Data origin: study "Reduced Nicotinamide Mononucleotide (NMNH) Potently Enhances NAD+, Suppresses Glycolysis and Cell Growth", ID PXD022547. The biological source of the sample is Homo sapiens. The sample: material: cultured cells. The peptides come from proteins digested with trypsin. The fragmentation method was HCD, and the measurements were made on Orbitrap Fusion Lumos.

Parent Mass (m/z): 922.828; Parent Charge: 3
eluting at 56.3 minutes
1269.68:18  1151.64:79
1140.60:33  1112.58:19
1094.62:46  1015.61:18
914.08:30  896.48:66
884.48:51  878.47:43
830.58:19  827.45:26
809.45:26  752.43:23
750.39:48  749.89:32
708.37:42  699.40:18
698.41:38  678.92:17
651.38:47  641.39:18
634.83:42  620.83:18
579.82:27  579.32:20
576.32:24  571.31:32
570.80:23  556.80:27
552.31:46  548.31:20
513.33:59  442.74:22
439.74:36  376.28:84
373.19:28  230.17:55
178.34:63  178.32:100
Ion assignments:
376.28	y1 +K(tmt)
513.33	y2 +H
641.39	y4 +GA
698.41	y5 +G
827.45	y6 +E
884.48	y7 +G
442.74	y7^2+
1094.62	y9 +PL
1151.64	y10 +G
576.32	y10^2+
552.31	b3 +(tmt)-GQH
651.38	b4 +V
752.43	b5 +T
809.45	b6 +G
896.48	b7 +S
1140.60	b9 +PF
570.80	b9^2+
634.83	b10^2+ +Q
708.37	b11^2+ +F
878.47	b7-H2O
439.74	b7-H2O^2+
749.89	b12-H2O^2+
750.39	b12-NH3^2+
373.19	internal PFQ
230.17	cleaved tag
571.31	b9^2+ isotope
Call: (tmt)-GQHVTGSPFQFTVGPLGEGGAHK(tmt)
Estimated confidence: 0.99
Competing matches: n/a
Mods: a TMT 6/10/11-plex tag on the N-terminus and a TMT 6/10/11-plex tag on K23 | Calculated mass: 2765.4655 Da | Matched intensity: 72% | Cleavages seen: 16 of 22 | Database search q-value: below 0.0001 | Organism: Homo sapiens